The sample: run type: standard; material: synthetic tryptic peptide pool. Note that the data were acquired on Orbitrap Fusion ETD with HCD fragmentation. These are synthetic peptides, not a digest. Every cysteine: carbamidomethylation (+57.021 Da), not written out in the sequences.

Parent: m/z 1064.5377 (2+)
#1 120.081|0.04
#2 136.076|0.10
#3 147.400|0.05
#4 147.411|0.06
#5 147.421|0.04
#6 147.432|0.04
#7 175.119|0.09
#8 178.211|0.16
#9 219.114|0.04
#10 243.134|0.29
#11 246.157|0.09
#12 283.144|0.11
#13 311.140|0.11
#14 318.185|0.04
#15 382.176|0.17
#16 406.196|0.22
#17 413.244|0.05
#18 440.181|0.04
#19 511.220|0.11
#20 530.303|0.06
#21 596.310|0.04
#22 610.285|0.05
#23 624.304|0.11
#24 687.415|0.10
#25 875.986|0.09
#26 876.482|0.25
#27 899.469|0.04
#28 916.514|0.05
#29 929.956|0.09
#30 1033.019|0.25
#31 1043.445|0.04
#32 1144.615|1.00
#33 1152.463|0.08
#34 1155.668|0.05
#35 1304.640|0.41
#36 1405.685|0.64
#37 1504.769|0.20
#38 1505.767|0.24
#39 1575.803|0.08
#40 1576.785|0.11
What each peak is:
y1	175.119
y2	246.157
y6	687.415
y8	916.514
y10	1144.615
y11	1304.640
y12	1405.685
y13	1504.769
y14	1575.803
b2	243.134
b3	406.196
b5	624.304
a5	596.310
int. FA	219.114
int. YF-CO	283.144
int. YF	311.140
int. FAV	318.185
int. YFA	382.176
int. EYF	440.181
int. EYFA	511.220
imm(F)	120.081
imm(Y)	136.076
y13 13C	1505.767
y14 13C	1576.785
Putative peptide: LEYFAVTCPMTQSLQIAR (high, 99%)
Modifications: only the fixed ones
Precursor mass error: +5.4 ppm
Share of listed intensity explained: 76%
Backbone bonds with an ion: 11 of 17
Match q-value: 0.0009
Measured neutral mass: 2127.061 Da
Residues whose order the peaks leave open: L1-E2, P9-M10, T11-Q12, S13-I16